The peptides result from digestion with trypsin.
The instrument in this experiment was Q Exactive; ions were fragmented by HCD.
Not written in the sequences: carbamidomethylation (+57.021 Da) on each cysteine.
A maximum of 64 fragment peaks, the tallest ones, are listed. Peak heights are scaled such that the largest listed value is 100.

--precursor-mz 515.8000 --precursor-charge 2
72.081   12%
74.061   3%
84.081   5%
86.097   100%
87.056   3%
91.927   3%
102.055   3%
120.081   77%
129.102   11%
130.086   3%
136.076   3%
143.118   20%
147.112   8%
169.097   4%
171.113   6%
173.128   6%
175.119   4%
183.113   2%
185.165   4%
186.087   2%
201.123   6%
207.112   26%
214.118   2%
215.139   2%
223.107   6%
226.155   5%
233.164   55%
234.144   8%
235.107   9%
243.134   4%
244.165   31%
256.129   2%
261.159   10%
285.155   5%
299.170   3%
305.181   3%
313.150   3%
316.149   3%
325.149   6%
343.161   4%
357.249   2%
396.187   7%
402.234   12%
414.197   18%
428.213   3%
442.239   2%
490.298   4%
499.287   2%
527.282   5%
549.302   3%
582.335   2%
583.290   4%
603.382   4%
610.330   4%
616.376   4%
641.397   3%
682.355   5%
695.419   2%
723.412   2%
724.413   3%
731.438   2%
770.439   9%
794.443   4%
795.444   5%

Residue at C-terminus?
The residue is lysine (K).

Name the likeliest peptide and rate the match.
FIEVNAIPK
Match confidence: fairly confident

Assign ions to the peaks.
y1 +K	147.112
y2 +P	244.165
y3 +I	357.249
y6 +VNA	641.397
y7 +E	770.439
b2 +FI	261.159
y1-H2O	129.102
y1-NH3	130.086
y2-H2O	226.155
a2	233.164
int. NA	186.087
int. VN	214.118
int. IE-CO	215.139
int. IE	243.134
int. VNA	285.155
int. NAI	299.170
int. EVN-H2O	325.149
int. EVN	343.161
int. EVNA	414.197
imm V	72.081
imm K-NH3	84.081
imm L/I	86.097
imm N	87.056
imm E	102.055
imm F	120.081

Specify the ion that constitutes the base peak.
The peak at m/z 86.097 is the ion imm L/I, which here means the immonium ion of leucine or isoleucine.

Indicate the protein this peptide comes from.
Amidohydrolase family (COPRO5265_1117, B5Y9H8, Coprothermobacter proteolyticus), residues 115 to 123.